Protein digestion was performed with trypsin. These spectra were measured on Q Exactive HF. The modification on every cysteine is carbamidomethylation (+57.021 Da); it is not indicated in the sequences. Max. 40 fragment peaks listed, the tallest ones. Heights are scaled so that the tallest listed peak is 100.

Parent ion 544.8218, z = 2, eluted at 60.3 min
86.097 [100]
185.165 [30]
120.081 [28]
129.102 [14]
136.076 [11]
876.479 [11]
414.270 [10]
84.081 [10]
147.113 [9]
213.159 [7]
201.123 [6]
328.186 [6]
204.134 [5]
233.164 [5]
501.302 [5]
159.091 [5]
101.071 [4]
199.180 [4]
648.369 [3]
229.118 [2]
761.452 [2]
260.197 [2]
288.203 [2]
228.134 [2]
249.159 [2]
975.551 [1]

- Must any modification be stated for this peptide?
  No.

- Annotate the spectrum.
  y1 +K at 147.11, y2 +G at 204.13, y4 +PI at 414.27, y5 +S at 501.30, y6 +F at 648.37, y7 +L at 761.45, y8 +D at 876.48, y9 +V at 975.55, b2 +IV at 213.16, b3 +D at 328.19, y1-H2O at 129.10, a2 at 185.17, int(DL-CO) at 201.12, int(DL) at 229.12, immonium K-NH3 at 84.08, immonium L/I at 86.10, immonium F at 120.08

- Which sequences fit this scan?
  IVDLFSPIGK (confidence 0.99)

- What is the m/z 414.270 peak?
  Peak at m/z 414.270, assigned y4: the last 4 residues (PIGK), charge 1+.

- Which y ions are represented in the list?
  y1, y2, y4, y5, y6, y7, y8 and y9.